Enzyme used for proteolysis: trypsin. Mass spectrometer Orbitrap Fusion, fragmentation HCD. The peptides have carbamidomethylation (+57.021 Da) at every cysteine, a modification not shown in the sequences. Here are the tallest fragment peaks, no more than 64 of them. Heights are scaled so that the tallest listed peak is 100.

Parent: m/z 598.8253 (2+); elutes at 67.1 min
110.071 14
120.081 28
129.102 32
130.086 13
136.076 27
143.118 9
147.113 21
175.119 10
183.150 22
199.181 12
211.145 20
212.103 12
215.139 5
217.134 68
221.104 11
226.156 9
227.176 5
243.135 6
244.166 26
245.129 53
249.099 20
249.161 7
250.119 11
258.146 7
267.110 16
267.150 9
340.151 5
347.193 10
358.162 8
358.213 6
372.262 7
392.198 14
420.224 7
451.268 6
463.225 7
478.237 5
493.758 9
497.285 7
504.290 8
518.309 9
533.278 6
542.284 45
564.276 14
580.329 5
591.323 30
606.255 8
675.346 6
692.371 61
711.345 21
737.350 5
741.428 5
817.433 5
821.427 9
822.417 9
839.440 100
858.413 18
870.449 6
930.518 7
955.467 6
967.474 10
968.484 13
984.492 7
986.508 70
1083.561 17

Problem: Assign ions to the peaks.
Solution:
147.113 y(1)+ +K
504.290 y(4)+ +SNR
591.323 y(5)+ +S
692.371 y(6)+ +T
839.440 y(7)+ +F
420.224 y(7)++
986.508 y(8)+ +F
493.758 y(8)++
1083.561 y(9)+ +P
542.284 y(9)++
211.145 b(2)+ +IP
358.213 b(3)+ +F
129.102 y(1)-H2O+
130.086 y(1)-NH3+
821.427 y(7)-H2O+
822.417 y(7)-NH3+
533.278 y(9)-H2O++
675.346 b(6)-H2O+
183.150 a(2)+
217.134 internal PF-CO
245.129 internal PF
392.198 internal PFF
120.081 imm. F

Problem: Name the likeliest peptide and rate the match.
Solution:
#1 IPFFTSSNRK, probability 0.99
Further peaks fit a co-eluting peptide: EHIEDLIAEK/2 at m/z 598.81, with b(2)+ 267.110, y(3)+ 347.193, b(6)+ 737.350, y(7)+ 817.433, y(8)+ 930.518